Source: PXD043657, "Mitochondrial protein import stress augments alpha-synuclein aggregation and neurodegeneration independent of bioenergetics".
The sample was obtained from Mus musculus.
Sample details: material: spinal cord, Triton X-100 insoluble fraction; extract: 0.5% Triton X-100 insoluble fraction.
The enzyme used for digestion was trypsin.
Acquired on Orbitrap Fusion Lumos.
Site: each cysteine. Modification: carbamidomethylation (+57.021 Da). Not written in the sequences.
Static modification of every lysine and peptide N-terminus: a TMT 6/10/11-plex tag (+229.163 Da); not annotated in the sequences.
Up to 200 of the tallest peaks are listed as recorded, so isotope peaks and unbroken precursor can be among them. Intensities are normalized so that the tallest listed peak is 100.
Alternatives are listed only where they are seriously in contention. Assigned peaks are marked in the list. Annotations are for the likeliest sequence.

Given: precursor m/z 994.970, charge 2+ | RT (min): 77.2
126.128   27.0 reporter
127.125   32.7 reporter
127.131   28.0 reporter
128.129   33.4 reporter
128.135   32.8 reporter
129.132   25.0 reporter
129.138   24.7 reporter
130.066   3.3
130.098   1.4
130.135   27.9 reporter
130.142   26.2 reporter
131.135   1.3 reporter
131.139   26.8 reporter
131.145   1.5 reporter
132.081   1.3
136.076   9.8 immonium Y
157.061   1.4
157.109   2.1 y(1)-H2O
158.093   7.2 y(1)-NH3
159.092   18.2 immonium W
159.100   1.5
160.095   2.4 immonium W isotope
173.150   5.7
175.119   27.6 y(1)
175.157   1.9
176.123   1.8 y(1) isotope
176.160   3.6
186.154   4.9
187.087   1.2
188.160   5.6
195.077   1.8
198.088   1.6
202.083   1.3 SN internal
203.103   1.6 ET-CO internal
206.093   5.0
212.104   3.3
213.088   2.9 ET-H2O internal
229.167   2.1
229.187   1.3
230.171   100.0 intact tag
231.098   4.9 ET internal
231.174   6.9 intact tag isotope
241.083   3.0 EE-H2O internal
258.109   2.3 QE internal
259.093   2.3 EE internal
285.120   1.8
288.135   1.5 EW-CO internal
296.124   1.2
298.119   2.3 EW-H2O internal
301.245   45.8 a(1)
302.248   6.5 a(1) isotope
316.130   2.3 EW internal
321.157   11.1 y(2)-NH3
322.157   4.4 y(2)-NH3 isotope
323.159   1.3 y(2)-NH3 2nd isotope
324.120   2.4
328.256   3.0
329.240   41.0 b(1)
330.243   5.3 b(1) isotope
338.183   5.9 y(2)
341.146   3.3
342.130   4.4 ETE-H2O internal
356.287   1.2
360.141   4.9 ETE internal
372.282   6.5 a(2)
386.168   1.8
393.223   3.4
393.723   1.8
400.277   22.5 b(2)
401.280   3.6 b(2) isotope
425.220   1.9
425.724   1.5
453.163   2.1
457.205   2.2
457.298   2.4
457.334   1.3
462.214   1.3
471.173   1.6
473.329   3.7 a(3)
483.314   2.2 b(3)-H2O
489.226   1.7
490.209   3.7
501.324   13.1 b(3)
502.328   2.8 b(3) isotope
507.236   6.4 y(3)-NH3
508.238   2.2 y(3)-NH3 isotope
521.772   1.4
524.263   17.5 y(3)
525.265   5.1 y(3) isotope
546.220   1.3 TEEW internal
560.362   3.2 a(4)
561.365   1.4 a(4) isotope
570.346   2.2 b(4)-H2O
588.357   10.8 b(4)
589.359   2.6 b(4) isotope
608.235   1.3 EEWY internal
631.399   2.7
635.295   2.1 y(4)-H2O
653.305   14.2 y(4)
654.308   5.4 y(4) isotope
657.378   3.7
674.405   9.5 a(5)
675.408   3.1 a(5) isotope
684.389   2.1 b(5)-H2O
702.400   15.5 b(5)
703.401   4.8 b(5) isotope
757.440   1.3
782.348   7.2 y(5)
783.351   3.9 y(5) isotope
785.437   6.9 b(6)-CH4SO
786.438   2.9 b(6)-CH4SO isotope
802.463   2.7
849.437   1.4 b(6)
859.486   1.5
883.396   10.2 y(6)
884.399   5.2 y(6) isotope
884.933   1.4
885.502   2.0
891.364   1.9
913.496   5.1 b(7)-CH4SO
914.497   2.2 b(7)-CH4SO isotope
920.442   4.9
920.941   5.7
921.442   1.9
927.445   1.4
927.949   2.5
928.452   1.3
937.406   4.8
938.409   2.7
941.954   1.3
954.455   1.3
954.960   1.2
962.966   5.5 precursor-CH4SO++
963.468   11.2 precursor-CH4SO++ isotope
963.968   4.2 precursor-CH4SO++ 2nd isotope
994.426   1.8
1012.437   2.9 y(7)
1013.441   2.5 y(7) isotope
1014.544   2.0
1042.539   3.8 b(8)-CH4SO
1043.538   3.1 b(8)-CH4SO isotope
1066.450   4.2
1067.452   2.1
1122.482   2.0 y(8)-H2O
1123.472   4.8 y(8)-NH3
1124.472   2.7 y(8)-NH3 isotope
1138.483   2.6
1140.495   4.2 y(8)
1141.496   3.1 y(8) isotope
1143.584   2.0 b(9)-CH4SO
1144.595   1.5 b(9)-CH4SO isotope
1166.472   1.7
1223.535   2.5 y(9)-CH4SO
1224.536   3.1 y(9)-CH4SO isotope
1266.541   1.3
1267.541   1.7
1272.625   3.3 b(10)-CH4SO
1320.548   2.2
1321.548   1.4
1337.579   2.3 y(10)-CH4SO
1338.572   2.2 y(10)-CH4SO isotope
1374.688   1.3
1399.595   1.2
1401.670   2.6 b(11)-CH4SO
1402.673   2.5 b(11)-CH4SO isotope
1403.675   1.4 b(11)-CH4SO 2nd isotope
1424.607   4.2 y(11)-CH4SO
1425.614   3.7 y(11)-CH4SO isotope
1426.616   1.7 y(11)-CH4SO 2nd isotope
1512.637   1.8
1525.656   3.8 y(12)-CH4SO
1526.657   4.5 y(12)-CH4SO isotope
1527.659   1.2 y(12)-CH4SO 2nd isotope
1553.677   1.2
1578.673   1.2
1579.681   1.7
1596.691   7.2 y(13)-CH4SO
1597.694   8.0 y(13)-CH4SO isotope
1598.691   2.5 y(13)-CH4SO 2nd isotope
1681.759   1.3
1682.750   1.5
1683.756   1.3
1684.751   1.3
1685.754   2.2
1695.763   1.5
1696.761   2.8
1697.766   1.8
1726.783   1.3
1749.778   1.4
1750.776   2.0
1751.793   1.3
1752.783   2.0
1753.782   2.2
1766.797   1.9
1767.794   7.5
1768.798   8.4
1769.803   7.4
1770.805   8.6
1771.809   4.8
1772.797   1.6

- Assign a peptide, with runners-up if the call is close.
  VATSNM(ox)QETEEWYR [0.99]

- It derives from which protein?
  Glial fibrillary acidic protein (Gfap, P03995), residues 242 to 255.

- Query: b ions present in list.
  b1, b2, b3, b4, b5 and b6.